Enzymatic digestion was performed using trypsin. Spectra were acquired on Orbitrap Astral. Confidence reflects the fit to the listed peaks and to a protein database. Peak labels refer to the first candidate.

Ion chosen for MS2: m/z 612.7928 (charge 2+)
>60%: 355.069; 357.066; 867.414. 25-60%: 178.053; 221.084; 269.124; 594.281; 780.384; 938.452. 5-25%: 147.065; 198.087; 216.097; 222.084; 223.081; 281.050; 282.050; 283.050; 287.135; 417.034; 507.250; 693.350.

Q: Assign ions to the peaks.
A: y5 at 507.250, y6 +S at 594.281, y7 +V at 693.350, y8 +S at 780.384, y9 +S at 867.414, y10 +A at 938.452, b3 +AGS at 216.097, b4 +A at 287.135, b3-H2O at 198.087, b4-H2O at 269.124

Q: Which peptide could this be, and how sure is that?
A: AGSAASSVSSASSR [high, 99%]

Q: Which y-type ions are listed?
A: y5, y6, y7, y8, y9 and y10.

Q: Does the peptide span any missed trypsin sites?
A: Zero.

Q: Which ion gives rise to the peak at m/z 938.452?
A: The m/z 938.452 peak is y10, meaning the last 10 residues (ASSVSSASSR), charge 1+.

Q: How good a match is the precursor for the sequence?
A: Referenced to the computed m/z of 612.7944, the error is -2.6 ppm.